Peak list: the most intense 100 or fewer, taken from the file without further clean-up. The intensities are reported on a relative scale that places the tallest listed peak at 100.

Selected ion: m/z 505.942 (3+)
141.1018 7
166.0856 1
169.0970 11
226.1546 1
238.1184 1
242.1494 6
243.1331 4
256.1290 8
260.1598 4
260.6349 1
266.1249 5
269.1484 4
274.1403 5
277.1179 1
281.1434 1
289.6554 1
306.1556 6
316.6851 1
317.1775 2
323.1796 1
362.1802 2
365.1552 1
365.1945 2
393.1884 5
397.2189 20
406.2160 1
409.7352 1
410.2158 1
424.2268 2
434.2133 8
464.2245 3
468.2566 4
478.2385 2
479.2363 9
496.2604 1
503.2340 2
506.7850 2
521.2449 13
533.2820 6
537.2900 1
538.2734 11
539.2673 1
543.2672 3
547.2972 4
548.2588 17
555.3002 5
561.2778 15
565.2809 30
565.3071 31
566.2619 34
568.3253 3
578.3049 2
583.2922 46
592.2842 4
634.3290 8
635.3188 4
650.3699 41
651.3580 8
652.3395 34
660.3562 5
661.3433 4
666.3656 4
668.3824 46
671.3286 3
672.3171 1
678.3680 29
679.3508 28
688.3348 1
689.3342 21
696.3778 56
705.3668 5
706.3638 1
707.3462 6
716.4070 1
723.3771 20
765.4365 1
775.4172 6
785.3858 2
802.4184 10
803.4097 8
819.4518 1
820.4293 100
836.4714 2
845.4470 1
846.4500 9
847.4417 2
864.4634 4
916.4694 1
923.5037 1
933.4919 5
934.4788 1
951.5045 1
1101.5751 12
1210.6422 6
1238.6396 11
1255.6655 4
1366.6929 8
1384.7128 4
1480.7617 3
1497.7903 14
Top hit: QPRNSLPASPAHQL (good, 90%)
Calculated monoisotopic mass: 1514.7954 Da
Share of listed intensity explained: 75%
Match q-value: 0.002
From protein: Histone-lysine N-methyltransferase, H3 lysine-79 specific (DOT1L, Q8TEK3)
Protein's organism: Homo sapiens
Assignments: 141.1018 = int. PA-CO; 169.0970 = int. PA; 238.1184 = int. PAS-H2O; 242.1494 = y2-H2O; 243.1331 = y2-NH3; 256.1290 = int. PAS; 260.1598 = y2; 266.1249 = int. HQ; 306.1556 = int. PAH; 365.1945 = b3-NH3; 393.1884 = int. SPAH; 397.2189 = y3; 424.2268 = b8-NH3++; 434.2133 = int. PAHQ; 468.2566 = y4; 479.2363 = b4-NH3; 496.2604 = b4; 555.3002 = a5; 561.2778 = int. PASPAH; 565.2809 = b5-H2O; 565.3071 = y5; 566.2619 = b5-NH3; 583.2922 = b5; 634.3290 = y6-H2O; 635.3188 = y6-NH3; 652.3395 = y6; 668.3824 = a6; 678.3680 = b6-H2O; 679.3508 = b6-NH3; 696.3778 = b6; 705.3668 = y7-H2O; 706.3638 = y7-H2O 13C; 723.3771 = y7; 775.4172 = b7-H2O; 802.4184 = y8-H2O; 803.4097 = y8-NH3; 820.4293 = y8; 836.4714 = a8; 846.4500 = b8-H2O; 847.4417 = b8-NH3; 864.4634 = b8; 923.5037 = a9; 933.4919 = b9-H2O; 934.4788 = b9-NH3; 951.5045 = b9; 1101.5751 = b11-H2O; 1238.6396 = b12-H2O; 1366.6929 = b13-H2O; 1384.7128 = b13

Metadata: Species of origin: Homo sapiens. Sample details: strain: C1R.B*07:02; material: B-lymphoblastoid cells; genotype: transfected with HLA-B*07:02; treatment: uninfected; extract: HLA class I peptides immunopurified with W6/32 antibody; fraction: pool 2. The peptides went into the measurement without being digested by a protease. Instrument of acquisition: Q Exactive.